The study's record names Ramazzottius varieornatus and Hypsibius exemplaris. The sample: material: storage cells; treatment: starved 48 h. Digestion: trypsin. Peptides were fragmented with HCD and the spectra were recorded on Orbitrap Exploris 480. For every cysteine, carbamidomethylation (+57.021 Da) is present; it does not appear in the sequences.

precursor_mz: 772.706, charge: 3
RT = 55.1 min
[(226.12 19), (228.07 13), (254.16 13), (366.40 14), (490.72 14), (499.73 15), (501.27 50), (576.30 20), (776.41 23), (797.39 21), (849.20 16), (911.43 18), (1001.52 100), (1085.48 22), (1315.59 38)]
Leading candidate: RPDIEADNSSTEPQSLAASAEK
Match probability: 90%
Elemental formula: C94H154N28O40
Monoisotopic mass: 2315.0877 Da
Intensity explained: 89%
Cleavages seen: 8 of 21
Species: Hypsibius exemplaris
Observed mass: 2315.096 Da
Order taken from the database: R1-P2, D3-D7, T11-E12, P13-Q14, S15-L16, A17-K22
Peak labels: 226.12 (internal PQ), 254.16 (b(2)), 490.72 (b(9)-18^2), 499.73 (b(9)^2), 501.27 (y(10)^2), 576.30 (y(6)), 776.41 (y(8)), 797.39 (b(7)), 911.43 (b(8)), 1001.52 (y(10)), 1085.48 (b(10)), 1315.59 (b(12))